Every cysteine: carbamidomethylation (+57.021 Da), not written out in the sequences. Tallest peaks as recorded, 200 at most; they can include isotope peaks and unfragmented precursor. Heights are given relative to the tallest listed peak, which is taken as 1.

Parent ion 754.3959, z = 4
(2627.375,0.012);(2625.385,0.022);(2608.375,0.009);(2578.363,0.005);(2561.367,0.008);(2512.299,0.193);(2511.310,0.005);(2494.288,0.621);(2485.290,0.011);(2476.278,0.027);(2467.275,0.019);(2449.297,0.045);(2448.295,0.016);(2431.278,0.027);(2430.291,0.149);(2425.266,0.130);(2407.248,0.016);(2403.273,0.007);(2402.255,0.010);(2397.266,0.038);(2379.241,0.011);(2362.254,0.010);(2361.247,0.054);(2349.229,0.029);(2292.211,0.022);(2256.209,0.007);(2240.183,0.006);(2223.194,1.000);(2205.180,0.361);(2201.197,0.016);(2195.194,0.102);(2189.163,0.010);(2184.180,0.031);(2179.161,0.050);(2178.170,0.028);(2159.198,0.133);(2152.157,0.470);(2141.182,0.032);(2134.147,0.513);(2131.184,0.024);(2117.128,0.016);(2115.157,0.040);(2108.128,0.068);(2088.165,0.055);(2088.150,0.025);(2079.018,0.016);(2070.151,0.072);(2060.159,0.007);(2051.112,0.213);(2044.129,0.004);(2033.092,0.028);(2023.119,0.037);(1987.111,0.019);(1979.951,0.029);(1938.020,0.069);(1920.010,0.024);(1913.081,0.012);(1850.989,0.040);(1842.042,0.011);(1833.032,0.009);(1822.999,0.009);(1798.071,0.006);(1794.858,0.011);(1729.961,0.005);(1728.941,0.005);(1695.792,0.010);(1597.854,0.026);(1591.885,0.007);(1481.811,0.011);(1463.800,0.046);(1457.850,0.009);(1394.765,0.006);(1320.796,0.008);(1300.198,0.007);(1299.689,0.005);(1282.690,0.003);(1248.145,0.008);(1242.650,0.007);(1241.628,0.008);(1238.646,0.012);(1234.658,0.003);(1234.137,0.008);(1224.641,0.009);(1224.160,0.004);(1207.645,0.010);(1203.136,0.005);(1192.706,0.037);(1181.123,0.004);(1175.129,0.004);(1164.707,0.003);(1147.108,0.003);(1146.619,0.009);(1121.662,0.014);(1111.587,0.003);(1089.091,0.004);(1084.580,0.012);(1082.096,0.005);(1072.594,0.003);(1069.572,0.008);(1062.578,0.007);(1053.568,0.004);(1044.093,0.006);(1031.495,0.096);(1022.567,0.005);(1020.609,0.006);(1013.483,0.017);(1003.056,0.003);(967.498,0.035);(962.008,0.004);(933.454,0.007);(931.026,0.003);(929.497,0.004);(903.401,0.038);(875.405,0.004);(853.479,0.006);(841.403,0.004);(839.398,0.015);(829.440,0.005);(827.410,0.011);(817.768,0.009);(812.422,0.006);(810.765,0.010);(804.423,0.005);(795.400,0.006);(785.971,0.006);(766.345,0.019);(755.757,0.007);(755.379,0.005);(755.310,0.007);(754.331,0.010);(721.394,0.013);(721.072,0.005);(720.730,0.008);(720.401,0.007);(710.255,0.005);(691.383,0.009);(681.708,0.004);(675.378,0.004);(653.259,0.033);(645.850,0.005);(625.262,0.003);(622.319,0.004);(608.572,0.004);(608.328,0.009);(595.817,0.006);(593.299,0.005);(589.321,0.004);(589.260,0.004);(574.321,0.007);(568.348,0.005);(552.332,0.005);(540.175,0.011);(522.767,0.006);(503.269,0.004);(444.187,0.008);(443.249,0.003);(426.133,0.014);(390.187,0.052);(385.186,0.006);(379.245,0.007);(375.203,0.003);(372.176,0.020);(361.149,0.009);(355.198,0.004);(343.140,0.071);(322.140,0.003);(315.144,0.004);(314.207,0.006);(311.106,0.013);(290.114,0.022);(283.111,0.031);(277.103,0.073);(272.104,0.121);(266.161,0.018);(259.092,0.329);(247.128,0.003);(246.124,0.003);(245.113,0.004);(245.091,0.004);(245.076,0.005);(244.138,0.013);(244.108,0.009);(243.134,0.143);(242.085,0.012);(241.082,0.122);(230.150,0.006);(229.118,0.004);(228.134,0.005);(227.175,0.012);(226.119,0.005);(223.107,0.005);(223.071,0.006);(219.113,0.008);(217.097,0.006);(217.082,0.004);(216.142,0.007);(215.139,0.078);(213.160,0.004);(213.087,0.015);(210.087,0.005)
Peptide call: M[+15.9949]YDNILHKPLSLRPGVSLTAW[+15.9949]SILEE - likely or M[+15.9949]YDNILHKPLSLRP[+15.9949]GVSLTAWSILEE - long shot
Neutral mass: 3013.554 Da
Labelled peaks (first sequence):
mz,ion
215.14,internal LT
216.14,internal LT iso1
227.18,internal IL
228.13,internal NI
243.13,internal LE
244.14,internal LE iso1
259.09,y2-H2O
266.16,internal HK
272.10,internal W[+15.9949]S-H2O
277.10,y2
283.11,a2
290.11,internal W[+15.9949]S
311.11,b2
314.21,internal LSL
343.14,internal AW[+15.9949]S-H2O
361.15,internal AW[+15.9949]S
372.18,y3-H2O
379.25,internal LHK
390.19,y3
426.13,b3
443.25,internal SILE
503.27,y4
540.18,b4
589.26,b5-CH4SO
625.26,a5
653.26,b5
766.35,b6
839.40,b7-CH4SO
875.41,a7
903.40,b7
967.50,b8-CH4SO
1013.48,b8-H2O
1031.50,b8
1241.63,b10
1248.15,b22-NH3^2+
1597.85,b13
1823.00,a16
1850.99,b16
1920.01,b17-H2O
1938.02,b17
1987.11,b18-CH4SO
2023.12,a18
2033.09,b18-H2O
2051.11,b18
2088.17,b19-CH4SO
2134.15,b19-H2O
2152.16,b19
2159.20,b20-CH4SO
2195.19,a20
2205.18,b20-H2O
2223.19,b20
2397.27,a21
2407.25,b21-H2O
2425.27,b21
2448.30,b22-CH4SO
2449.30,b22-CH4SO iso1
2494.29,b22-H2O
2512.30,b22
2608.38,b23-NH3
2625.39,b23

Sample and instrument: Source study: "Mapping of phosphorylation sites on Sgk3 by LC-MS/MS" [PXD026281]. Sample organism: Homo sapiens. Sample details: strain: HEK 293T cells (expression host); material: purified recombinant Sgk3 protein; extract: GluC digest. The proteins underwent Glu-C digestion. Instrument | Q Exactive. Charge deconvolution was applied to those fragments whose charge was readable.